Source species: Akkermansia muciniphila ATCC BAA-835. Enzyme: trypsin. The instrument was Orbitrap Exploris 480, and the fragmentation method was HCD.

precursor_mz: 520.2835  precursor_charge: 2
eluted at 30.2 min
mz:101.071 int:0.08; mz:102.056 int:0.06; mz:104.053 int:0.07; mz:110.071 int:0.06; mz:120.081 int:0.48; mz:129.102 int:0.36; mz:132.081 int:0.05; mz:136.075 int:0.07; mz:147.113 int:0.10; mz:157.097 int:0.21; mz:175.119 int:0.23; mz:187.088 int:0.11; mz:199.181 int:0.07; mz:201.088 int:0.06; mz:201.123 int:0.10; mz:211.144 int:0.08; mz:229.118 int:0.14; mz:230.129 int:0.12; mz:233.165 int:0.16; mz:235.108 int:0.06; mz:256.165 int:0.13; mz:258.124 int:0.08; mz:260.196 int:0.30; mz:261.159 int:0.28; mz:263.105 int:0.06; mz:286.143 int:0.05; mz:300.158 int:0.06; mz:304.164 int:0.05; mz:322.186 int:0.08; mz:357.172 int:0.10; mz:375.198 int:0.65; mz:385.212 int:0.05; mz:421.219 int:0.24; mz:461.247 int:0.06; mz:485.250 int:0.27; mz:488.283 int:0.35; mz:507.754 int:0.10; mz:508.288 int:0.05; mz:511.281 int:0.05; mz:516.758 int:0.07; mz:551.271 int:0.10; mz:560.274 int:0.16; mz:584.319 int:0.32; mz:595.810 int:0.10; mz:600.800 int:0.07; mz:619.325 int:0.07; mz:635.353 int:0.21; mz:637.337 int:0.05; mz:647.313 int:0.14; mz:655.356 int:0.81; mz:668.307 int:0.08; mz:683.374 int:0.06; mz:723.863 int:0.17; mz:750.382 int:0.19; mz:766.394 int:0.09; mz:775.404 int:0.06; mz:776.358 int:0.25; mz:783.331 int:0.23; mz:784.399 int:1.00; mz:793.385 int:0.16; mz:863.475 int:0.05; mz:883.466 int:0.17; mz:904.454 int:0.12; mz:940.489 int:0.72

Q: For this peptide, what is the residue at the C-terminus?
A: F, that is, phenylalanine.

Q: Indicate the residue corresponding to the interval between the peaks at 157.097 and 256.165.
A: Measured gap 99.068 versus residue mass 99.068: a match to valine (V).

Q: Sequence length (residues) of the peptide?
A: 9 amino acid residues.

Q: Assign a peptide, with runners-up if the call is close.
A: VGVEAVYRF (confident, 99%)

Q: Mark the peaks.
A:
  102.056 imm E
  120.081 imm F
  129.102 a2
  136.075 imm Y
  157.097 b2
  201.088 EA internal
  201.123 VE-CO internal
  229.118 VE internal
  256.165 b3
  300.158 VEA internal
  322.186 y2
  385.212 b4
  485.250 y3
  511.281 precursor-H2O^2
  584.319 y4
  655.356 y5
  766.394 y6-H2O
  784.399 y6
  883.466 y7
  940.489 y8
Another precursor seems to contribute: RYTPEEKQSVLDFIAER [z=4] - y1 175.119, y2 304.164, y3 375.198, b3 421.219, y4 488.283, y5 635.353, b5 647.313, y6 750.382, b6 776.358, b7 904.454